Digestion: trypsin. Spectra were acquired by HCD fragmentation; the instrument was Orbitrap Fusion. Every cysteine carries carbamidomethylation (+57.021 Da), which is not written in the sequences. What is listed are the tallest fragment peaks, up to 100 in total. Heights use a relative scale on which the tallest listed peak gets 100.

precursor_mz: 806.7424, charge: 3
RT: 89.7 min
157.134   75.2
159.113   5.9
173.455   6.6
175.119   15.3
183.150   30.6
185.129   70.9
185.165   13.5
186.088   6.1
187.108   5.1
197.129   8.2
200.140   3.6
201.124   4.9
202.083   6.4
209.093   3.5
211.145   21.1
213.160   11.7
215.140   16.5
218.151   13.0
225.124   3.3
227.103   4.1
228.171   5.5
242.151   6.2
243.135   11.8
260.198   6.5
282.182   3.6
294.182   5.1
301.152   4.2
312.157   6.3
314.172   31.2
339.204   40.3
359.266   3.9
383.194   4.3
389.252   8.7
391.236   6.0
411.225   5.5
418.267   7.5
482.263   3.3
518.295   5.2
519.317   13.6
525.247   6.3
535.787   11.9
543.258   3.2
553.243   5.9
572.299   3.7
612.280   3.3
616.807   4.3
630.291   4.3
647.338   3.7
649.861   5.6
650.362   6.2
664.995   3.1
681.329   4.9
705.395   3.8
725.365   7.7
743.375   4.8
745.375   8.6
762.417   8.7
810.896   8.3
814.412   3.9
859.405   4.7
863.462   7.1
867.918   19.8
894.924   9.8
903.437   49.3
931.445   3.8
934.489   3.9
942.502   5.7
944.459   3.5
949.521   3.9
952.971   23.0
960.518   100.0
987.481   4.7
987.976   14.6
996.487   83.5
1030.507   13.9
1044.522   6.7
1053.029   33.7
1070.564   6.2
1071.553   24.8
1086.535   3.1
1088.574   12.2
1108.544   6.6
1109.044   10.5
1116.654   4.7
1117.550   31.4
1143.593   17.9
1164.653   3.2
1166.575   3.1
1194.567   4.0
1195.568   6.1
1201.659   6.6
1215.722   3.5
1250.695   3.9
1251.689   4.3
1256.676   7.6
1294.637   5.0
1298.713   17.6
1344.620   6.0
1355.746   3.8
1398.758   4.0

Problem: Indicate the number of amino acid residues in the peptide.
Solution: 20 residues long.

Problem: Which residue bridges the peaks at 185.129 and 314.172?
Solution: Subtraction gives 129.043, which matches the residue mass of glutamate (E) (129.043).

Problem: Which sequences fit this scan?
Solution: ALEISVANMKEEWNREETLR, 0.99

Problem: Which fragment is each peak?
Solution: a2+ (157.134) | int(SV-CO) (159.113) | y1+ (175.119) | b2+ (185.129) | int(AN) (186.088) | int(SV) (187.108) | int(TL-H2O) (197.129) | int(IS) (201.124) | int(TL) (215.140) | int(LE-H2O) (225.124) | int(LE) (243.135) | b3+ (314.172) | y3+ (389.252) | y4+ (518.295) | y9++ (616.807) | y5+ (647.338) | y10++ (681.329) | y11++ (745.375) | y12++ (810.896) | y13-NH3++ (859.405) | y13++ (867.918) | y14-NH3++ (894.924) | y14++ (903.437) | y15-NH3++ (944.459) | y15++ (952.971) | y16-H2O++ (987.481) | y16-NH3++ (987.976) | y16++ (996.487) | y17-NH3++ (1044.522) | y17++ (1053.029) | y8-NH3+ (1086.535) | y18-H2O++ (1108.544) | y18-NH3++ (1109.044) | y18++ (1117.550) | y10-NH3+ (1344.620)
Looks chimeric with: ALEPIQPTGWTSIAK, charge 2, m/z 806.44; its peaks: y2+ (218.151) | b4+ (411.225) | y4+ (418.267) | y5+ (519.317) | y6+ (705.395) | y7+ (762.417) | y8+ (863.462) | y9+ (960.518) | y10+ (1088.574) | y11+ (1201.659) | y12+ (1298.713)